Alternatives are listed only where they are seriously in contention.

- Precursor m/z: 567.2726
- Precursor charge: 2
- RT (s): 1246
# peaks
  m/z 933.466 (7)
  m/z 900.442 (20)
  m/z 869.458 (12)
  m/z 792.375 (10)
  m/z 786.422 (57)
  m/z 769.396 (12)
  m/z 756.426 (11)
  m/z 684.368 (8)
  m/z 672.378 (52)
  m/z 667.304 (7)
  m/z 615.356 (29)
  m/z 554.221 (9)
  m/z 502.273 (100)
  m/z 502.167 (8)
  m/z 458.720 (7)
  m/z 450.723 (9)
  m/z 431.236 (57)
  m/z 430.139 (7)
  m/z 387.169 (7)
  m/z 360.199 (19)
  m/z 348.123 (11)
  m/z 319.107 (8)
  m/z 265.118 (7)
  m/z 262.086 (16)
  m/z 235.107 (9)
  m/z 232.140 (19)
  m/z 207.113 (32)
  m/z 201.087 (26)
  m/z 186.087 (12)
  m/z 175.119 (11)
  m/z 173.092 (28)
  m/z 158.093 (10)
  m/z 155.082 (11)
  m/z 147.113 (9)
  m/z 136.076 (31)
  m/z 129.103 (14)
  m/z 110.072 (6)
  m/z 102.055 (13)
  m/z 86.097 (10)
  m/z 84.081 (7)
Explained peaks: 175.119 is y1; 232.140 is y2; 360.199 is y3; 431.236 is y4; 502.273 is y5; 615.356 is y6; 672.378 is y7; 786.422 is y8; 933.466 is y9; 201.087 is b2; 348.123 is b3; 158.093 is y1-NH3; 769.396 is y8-NH3; 869.458 is y9-CH4SO; 458.720 is y9-NH3++; 173.092 is a2; 186.087 is internal-QG; 262.086 is internal-M(ox)N; 319.107 is internal-M(ox)NG; 86.097 is Imm-L/I; 102.055 is Imm-E
Candidates, best first:
1) AEM(ox)NGLAAQGR (prob. 0.99)
Modified residues: oxidation on M3
Chemical formula: C44H76N16O17S
Calculated mass: 1132.5295 Da
Cleavages seen: 9 of 10
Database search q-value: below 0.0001
Protein: Fructose-bisphosphate aldolase C (Aldoc, P05063)
Location: 332-342
Species: Mus musculus
Observed mass: 1132.531 Da

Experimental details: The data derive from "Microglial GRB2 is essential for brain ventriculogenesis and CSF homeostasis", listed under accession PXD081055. Sample: Mus musculus. Sample conditions: material: whole brain; genotype: microglia-specific Grb2 knockout (Cx3cr1-Cre Grb2 fl/fl); health: hydrocephalus. The sample was digested using trypsin. The spectra come from Q Exactive Plus, and fragmentation was by HCD.